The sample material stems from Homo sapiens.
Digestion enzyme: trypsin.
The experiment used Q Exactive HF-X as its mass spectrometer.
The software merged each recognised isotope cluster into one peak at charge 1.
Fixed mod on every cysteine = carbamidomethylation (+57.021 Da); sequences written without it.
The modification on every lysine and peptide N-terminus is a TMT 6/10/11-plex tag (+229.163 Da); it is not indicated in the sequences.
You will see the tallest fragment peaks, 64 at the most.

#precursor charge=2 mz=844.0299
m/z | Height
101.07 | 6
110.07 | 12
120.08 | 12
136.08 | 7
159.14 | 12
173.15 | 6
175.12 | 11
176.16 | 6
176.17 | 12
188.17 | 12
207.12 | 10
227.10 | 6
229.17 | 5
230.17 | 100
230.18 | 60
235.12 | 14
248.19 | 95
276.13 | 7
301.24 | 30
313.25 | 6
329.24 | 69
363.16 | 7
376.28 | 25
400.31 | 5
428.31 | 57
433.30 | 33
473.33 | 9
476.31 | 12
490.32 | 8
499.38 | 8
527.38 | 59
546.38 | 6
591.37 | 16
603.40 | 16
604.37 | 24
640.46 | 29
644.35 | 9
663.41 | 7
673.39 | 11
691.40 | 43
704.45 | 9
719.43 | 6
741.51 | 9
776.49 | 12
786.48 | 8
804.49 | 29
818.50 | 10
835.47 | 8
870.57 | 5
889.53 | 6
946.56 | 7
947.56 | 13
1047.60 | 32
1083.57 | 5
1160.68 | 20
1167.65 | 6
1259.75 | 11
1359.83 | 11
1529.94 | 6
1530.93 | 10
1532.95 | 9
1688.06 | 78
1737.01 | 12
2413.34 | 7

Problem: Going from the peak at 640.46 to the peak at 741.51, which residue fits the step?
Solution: They sit 101.05 apart, and that matches threonine (T) (residue mass 101.05).

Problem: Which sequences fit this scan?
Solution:
- VVVITGANTGIGK | 99%

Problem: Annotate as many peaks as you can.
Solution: {"230.17": "cleaved tag", "301.24": "a1", "329.24": "b1", "376.28": "y1", "400.31": "a2", "428.31": "b2", "433.30": "y2", "499.38": "a3", "527.38": "b3", "546.38": "y3", "603.40": "y4", "640.46": "b4", "704.45": "y5", "741.51": "b5", "818.50": "y6", "889.53": "y7", "946.56": "y8", "1047.60": "y9", "1160.68": "y10", "1259.75": "y11"}

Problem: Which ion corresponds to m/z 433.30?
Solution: At m/z 433.30: y2, corresponding to the last 2 residues (GK), charge 1+.

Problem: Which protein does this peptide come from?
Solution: Retinol dehydrogenase 12 (RDH12, Q96NR8), residues 41 to 53.

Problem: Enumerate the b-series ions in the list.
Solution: b1, b2, b3, b4 and b5.

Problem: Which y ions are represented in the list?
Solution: y1, y2, y3, y4, y5, y6, y7, y8, y9, y10 and y11.